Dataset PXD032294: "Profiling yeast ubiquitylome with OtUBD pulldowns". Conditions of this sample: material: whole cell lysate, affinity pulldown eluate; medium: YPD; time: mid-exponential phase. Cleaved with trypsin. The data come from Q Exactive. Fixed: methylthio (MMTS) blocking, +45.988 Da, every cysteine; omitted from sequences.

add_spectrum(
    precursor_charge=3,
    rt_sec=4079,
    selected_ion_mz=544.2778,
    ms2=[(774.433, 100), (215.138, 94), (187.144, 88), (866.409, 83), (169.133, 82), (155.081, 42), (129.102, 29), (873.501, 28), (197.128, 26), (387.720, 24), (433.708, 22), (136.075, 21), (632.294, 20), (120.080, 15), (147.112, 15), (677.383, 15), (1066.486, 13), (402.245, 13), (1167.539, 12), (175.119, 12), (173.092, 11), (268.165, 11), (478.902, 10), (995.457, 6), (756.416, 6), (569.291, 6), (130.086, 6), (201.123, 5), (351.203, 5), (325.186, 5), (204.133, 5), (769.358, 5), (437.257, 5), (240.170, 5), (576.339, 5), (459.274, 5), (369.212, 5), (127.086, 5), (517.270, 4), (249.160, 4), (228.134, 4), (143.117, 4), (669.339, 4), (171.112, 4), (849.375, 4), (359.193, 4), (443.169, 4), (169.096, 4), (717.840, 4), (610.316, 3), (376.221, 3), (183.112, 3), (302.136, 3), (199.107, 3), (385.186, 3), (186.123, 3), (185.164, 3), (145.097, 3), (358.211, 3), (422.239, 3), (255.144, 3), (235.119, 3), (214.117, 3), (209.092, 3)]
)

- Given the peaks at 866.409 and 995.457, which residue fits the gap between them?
  The gap equals 129.048 and corresponds to glutamate (E), which has a residue mass of 129.043.

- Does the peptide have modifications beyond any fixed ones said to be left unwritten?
  The answer is no.

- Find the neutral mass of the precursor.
  (m/z − 1.00728) × 3 = 1629.812 Da.

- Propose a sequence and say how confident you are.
  PVPGITAEPHDDNLR [0.99]

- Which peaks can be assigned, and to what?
  175.119 is y1 | 402.245 is y3 | 517.270 is y4 | 632.294 is y5 | 769.358 is y6 | 385.186 is y6++ | 866.409 is y7 | 433.708 is y7++ | 995.457 is y8 | 1066.486 is y9 | 1167.539 is y10 | 717.840 is y13++ | 478.902 is y13+++ | 197.128 is b2 | 351.203 is b4 | 849.375 is y7-NH3 | 169.133 is a2 | 268.165 is PGI internal | 302.136 is TAE internal | 369.212 is PGIT internal | 569.291 is PGITAE internal